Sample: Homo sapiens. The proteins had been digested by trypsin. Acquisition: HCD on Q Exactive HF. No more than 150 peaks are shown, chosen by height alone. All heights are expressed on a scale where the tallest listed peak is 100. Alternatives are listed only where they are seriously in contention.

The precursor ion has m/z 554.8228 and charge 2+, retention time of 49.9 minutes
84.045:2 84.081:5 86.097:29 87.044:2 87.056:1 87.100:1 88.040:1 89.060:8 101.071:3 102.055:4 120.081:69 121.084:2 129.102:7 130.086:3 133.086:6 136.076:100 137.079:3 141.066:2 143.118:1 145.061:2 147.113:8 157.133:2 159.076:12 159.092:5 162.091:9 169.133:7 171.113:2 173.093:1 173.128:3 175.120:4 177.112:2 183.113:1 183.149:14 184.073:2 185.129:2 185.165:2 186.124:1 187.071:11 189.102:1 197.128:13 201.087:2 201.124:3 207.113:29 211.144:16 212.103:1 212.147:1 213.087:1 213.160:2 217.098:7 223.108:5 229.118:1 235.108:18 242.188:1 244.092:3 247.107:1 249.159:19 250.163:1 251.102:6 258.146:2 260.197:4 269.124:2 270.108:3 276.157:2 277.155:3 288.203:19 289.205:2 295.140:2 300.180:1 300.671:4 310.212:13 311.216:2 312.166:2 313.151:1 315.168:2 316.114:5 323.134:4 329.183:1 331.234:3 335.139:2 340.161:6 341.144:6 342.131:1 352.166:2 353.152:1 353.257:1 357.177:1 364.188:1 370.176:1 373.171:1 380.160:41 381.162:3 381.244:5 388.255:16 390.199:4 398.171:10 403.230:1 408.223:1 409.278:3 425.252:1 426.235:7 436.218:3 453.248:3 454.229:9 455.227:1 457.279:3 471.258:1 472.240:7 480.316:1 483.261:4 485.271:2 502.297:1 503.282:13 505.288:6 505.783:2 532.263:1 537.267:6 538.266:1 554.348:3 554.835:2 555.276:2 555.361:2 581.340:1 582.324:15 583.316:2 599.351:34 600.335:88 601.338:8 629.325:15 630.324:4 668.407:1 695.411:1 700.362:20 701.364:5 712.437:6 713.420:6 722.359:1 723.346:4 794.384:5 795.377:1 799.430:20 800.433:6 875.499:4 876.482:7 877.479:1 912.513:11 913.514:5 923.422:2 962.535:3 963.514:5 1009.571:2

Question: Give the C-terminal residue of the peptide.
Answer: R (arginine).

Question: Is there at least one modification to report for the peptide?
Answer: The answer is no.

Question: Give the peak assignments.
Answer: 175.120 y1+, 288.203 y2+, 403.230 y3+, 629.325 y5+, 315.168 y5++, 700.362 y6+, 799.430 y7+, 912.513 y8+, 1009.571 y9+, 505.288 y9++, 197.128 b2+, 310.212 b3+, 409.278 b4+, 480.316 b5+, 169.133 a2+, 84.045 imm(E-H2O), 86.097 imm(L/I), 88.040 imm(D), 102.055 imm(E), 87.100 imm(L/I) M+1, 289.205 y2+ M+1, 311.216 b3+ M+1, 630.324 y5+ M+1, 701.364 y6+ M+1, 800.433 y7+ M+1, 913.514 y8+ M+1

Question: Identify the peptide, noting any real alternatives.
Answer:
1. VPLVAPEDLR (99%)

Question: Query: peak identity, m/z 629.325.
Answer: That peak, m/z 629.325, is y5+: the last 5 residues (PEDLR), charge 1+.

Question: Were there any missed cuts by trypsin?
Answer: Zero missed sites.

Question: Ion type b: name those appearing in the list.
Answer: b2, b3, b4 and b5.